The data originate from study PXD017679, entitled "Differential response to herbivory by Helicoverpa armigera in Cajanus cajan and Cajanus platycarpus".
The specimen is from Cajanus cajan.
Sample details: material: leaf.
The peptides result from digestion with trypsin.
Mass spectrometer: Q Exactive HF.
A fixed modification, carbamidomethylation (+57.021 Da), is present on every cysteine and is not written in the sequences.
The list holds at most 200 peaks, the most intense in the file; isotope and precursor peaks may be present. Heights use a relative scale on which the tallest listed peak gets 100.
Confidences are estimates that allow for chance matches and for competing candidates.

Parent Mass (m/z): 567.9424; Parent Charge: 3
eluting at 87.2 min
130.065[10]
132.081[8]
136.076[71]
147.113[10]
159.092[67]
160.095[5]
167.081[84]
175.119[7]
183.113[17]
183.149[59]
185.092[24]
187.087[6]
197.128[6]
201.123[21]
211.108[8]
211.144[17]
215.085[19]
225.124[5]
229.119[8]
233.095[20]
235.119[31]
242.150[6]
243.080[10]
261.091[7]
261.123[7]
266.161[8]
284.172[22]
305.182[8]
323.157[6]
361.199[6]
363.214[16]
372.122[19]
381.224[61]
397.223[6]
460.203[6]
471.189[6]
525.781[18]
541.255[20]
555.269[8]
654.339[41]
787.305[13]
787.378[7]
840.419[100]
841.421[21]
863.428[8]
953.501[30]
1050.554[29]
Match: EMEVYPIWLCPHK
ID confidence: 99%
Chemical formula: C79H116N18O20S2
Precursor mass error: -0.1 ppm
Explained intensity: 75%
Protein match: Cell elongation protein diminuto (KK1_021996, A0A151TMT0)
Residues: 273-285
Organism: Cajanus cajan
Measured neutral mass: 1700.805 Da
Stretches of unproven order: E1-M2, E3-Y5
Identified fragments:
imm(Y): 136.076
y1: 147.113
imm(W): 159.092
imm(W) M+1: 160.095
internal PI-CO: 183.149
internal EV-CO: 201.123
internal EV-H2O: 211.108
internal PI: 211.144
internal EV: 229.119
a2: 233.095
internal PH: 235.119
b2-H2O: 243.080
b2: 261.091
internal YP: 261.123
y2-H2O: 266.161
y2: 284.172
y3-H2O: 363.214
b3-H2O: 372.122
y3: 381.224
internal PIW: 397.223
internal WLC: 460.203
b4-H2O: 471.189
y8++: 525.781
y4: 541.255
y5: 654.339
y6: 840.419
y6 M+1: 841.421
y7: 953.501
y8: 1050.554